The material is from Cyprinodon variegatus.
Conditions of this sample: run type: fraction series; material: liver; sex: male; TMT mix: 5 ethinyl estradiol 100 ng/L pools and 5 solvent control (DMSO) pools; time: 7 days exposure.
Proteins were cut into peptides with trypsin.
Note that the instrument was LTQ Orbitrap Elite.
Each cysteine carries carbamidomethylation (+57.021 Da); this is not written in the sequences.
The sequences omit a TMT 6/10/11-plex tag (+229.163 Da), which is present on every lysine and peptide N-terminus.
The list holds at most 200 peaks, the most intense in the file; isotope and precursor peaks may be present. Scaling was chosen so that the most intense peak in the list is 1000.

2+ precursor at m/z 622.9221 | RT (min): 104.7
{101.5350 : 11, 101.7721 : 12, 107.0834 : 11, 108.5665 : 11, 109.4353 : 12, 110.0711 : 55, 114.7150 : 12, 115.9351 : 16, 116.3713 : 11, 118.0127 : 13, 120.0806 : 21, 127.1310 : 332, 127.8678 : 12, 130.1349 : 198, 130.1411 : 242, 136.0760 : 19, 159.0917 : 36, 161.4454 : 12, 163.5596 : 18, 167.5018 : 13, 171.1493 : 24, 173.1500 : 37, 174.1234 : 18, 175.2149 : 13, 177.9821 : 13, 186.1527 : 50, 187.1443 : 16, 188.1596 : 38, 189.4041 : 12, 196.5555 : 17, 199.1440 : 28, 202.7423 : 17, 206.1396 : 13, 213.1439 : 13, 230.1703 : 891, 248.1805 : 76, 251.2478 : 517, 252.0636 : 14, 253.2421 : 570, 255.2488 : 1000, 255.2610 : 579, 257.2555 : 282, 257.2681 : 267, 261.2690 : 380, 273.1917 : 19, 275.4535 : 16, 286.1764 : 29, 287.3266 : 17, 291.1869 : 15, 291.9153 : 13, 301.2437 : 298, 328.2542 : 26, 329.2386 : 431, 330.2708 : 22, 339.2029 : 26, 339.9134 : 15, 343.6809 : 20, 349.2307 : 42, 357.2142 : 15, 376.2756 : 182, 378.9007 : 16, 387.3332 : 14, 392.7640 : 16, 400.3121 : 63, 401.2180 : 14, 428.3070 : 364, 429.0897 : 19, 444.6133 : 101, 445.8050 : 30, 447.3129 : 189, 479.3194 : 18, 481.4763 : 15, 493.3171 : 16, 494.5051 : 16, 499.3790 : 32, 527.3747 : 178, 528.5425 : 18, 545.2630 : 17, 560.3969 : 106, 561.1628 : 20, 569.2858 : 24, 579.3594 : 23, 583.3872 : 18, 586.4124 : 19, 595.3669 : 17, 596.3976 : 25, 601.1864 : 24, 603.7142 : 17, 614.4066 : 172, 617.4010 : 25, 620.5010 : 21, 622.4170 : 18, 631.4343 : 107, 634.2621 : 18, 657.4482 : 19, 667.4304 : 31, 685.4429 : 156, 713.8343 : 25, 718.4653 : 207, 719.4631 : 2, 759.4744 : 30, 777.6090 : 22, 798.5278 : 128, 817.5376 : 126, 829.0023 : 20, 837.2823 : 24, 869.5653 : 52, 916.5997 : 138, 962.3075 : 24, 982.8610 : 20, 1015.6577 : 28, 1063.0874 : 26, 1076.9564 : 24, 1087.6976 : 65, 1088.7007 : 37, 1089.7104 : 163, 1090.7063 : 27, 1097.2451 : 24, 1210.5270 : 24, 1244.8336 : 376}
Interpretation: VVVSALAK
Probability: 0.99
Lower-ranked matches: none close
PTMs: only the fixed ones | Chemical formula: C52[13C]8H107N11[15N]2O14 | Error: +2.2 ppm | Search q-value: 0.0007 | Precursor neutral mass: 1243.830 Da | Residues the ladder does not order: none
Fragment annotation:
376.2756 → y1
447.3129 → y2
560.3969 → y3
631.4343 → y4
718.4653 → y5
817.5376 → y6
916.5997 → y7
329.2386 → b1
428.3070 → b2
527.3747 → b3
614.4066 → b4
685.4429 → b5
798.5278 → b6
869.5653 → b7
596.3976 → b4-H2O
667.4304 → b5-H2O
301.2437 → a1
400.3121 → a2
499.3790 → a3
586.4124 → a4
657.4482 → a5
1244.8336 → p
286.1764 → internal VVS
357.2142 → internal VVSA
230.1703 → whole tag
127.1310 → reporter ion
130.1349 → reporter ion
130.1411 → reporter ion
719.4631 → y5 iso1